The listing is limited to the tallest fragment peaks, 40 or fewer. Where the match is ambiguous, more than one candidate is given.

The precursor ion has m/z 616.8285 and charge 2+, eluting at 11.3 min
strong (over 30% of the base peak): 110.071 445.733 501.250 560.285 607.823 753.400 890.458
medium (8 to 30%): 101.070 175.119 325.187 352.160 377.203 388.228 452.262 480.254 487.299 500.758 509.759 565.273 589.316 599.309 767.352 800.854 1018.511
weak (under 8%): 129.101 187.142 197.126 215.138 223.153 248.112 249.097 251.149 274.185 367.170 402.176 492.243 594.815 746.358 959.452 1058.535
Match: LTQHHEVNVR, 0.99
Calculated monoisotopic mass: 1231.6422 Da
Precursor error: +0.2 ppm
Backbone bonds with an ion: 8 of 9
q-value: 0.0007
From protein: Histone H1t (H1-6, P22492)
Position in protein: 192-201
Protein's organism: Homo sapiens
Identified fragments: {"y6": 753.400, "y7++": 445.733, "parent-H2O++": 607.823, "y7": 890.458, "y9++": 560.285, "Imm-H": 110.071, "y8-NH3++": 501.250, "y8-H2O++": 500.758, "y1": 175.119, "y4": 487.299, "b4": 480.254, "a4": 452.262, "y6++": 377.203, "Imm-Q": 101.070, "b5-H2O": 599.309, "b3-H2O": 325.187, "y3": 388.228, "y8++": 509.759, "y8": 1018.511, "b6": 746.358, "b2-H2O": 197.126, "a2": 187.142, "b2": 215.138, "b9": 1058.535, "y2": 274.185, "b8": 959.452, "internal TQH": 367.170}

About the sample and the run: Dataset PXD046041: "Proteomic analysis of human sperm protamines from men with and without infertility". The sample was prepared from Homo sapiens. The study assesses protamine isoforms and post-translational modifications in human sperm to find how they differ in infertile men with reduced sperm motility or low sperm count. Sperm from fertile normozoospermic men, infertile asthenozoospermic men and infertile oligoasthenoteratozoospermic men were analysed by top-down and bottom-up LC-MS. These bottom-up runs digest gel-isolated protamine bands with trypsin, chymotrypsin or elastase. Sample conditions: material: sperm; extract: acid-extracted protamines, gel bands of protamine 1 and 2. The proteins had been digested by trypsin. The mass spectrometer used for acquisition was Orbitrap Fusion Lumos.